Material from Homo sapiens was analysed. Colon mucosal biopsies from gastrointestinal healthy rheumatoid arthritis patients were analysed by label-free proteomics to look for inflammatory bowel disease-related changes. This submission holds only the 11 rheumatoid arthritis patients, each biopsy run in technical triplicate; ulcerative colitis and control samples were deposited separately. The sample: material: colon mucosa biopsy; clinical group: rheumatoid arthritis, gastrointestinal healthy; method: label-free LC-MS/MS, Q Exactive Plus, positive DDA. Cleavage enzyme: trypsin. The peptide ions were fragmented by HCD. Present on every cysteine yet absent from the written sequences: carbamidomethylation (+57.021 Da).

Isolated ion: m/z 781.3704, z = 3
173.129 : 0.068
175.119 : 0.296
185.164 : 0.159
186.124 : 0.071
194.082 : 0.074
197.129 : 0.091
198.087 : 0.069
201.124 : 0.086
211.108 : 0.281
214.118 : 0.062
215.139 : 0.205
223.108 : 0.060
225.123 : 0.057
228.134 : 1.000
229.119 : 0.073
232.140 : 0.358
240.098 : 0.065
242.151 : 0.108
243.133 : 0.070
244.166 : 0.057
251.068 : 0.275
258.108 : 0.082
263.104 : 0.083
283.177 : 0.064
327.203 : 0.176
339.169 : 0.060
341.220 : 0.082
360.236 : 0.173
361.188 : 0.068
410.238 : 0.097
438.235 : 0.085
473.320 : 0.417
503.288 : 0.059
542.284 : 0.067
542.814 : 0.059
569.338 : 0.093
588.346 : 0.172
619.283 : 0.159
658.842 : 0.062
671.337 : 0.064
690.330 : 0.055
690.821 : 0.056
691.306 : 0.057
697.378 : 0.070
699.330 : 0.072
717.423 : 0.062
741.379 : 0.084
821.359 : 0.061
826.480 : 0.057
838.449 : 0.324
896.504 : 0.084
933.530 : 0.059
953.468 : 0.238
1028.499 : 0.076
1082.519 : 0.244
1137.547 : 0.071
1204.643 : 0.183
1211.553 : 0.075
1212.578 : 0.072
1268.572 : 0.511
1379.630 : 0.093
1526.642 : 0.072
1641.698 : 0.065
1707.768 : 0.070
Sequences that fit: {"VQLNVFDEQGEEDSYDLKGR at M+1": 0.75, "VQLNVFDEQ(deam)GEEDSYDLKGR": 0.10}
Deamidation and a 13C precursor both add about 1 Da.
Protein's organism: Homo sapiens | Neutral mass: 2341.089 Da (M+1 peak)
Peak assignments under the best match: 175.12 -> y1, 186.12 -> int. KG, 201.12 -> int. DL-CO, 211.11 -> b2-NH3, 214.12 -> int. NV, 228.13 -> b2, 229.12 -> int. DL, 232.14 -> y2, 240.10 -> int. EQ-H2O, 242.15 -> int. QL, 258.11 -> int. EQ, 263.10 -> int. FD, 327.20 -> int. LNV, 341.22 -> b3, 360.24 -> y3, 361.19 -> int. NVF, 438.24 -> b4-NH3, 473.32 -> y4, 588.35 -> y5, 838.45 -> y7, 953.47 -> y8, 1082.52 -> y9, 1211.55 -> y10, 1268.57 -> y11